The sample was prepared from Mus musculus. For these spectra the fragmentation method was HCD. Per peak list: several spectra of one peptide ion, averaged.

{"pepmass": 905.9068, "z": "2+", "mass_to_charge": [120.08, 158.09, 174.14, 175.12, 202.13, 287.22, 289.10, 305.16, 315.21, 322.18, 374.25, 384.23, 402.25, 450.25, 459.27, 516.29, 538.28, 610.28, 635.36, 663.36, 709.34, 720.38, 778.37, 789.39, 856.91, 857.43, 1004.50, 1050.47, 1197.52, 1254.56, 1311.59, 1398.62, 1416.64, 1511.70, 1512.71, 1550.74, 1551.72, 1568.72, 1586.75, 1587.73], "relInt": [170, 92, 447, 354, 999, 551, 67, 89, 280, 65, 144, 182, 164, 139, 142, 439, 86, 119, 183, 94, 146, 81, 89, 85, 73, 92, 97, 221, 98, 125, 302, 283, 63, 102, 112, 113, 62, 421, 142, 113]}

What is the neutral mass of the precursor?
1809.799 Da, from (m/z − 1.00728) × 2.

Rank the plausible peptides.
(itraq4)-GLSGGFGSQS(ph)VC(cam)GAFR
Match probability: 0.85
Other candidates: (itraq4)-GLSGGFGS(ph)QSVC(cam)GAFR [0.10]
The site of the modification is ambiguous.

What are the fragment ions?
120.08 is imm(F), 158.09 is y1-17, 174.14 is a1, 175.12 is y1, 202.13 is b1, 287.22 is a2, 289.10 is int(C(cam)GA), 305.16 is y2-17, 315.21 is b2, 322.18 is y2, 374.25 is a3, 384.23 is b3-18, 402.25 is b3, 450.25 is y4, 459.27 is b4, 516.29 is b5, 610.28 is y5, 635.36 is a6, 663.36 is b6, 709.34 is y6, 720.38 is b7, 778.37 is y7-98, 789.39 is b8-18, 1004.50 is b10-98, 1050.47 is y10-98, 1254.56 is y12-98, 1311.59 is y13-98, 1398.62 is y14-98, 1511.70 is y15-98, 1512.71 is y15-98 M+1

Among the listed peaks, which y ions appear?
y1, y2, y4, y5 and y6.